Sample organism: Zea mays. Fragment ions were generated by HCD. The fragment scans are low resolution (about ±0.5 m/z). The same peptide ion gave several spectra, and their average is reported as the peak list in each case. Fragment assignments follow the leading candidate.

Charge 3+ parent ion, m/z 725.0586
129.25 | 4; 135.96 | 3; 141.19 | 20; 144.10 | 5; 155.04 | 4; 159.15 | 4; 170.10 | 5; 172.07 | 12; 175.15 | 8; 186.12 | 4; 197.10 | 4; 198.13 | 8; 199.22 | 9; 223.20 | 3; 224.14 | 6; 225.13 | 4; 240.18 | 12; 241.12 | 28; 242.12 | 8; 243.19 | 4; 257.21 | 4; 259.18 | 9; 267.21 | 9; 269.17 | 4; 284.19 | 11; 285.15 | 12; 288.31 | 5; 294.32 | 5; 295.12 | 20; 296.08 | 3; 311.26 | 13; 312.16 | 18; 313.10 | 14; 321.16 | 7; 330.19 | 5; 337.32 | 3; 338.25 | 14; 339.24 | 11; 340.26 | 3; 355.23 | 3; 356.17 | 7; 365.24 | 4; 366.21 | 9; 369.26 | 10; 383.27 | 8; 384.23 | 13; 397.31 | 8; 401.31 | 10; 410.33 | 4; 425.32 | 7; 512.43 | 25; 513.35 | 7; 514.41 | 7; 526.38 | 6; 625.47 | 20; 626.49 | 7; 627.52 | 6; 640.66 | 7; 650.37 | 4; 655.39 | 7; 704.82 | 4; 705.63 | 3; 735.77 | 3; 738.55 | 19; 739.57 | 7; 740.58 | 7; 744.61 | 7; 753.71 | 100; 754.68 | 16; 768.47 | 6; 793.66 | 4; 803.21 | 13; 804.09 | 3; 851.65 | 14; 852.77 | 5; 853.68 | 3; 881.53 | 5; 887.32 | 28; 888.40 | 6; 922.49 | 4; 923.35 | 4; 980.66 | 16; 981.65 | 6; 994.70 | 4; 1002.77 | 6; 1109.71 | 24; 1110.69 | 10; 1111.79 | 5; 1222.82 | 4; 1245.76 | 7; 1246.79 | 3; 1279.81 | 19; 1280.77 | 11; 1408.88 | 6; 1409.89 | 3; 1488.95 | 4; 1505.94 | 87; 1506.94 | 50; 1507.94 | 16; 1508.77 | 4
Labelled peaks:
175.15: y1
288.31: y2
425.32: y3
512.43: y4
625.47: y5
738.55: y6
851.65: y7
980.66: y8
1109.71: y9
1222.82: y10
1279.81: y11
640.66: y11^2
1408.88: y12
1505.94: y13
753.71: y13^2
803.21: y14^2
887.32: y16^2
172.07: b2
259.18: b3
330.19: b4
401.31: b5
241.12: b3-H2O
312.16: b4-H2O
384.23: b5-NH3
650.37: b8-H2O
144.10: a2
513.35: y4 M+1
626.49: y5 M+1
739.57: y6 M+1
852.77: y7 M+1
981.65: y8 M+1
1110.69: y9 M+1
1280.77: y11 M+1
1409.89: y12 M+1
1506.94: y13 M+1
Proposed peptide: NGSAAPAVPEGIEELLISHLR
Conf.: 0.99
Chemical formula: C95H157N27O31
Matched intensity: 58%
Order not shown by the fragments: N1-G2, P6-A7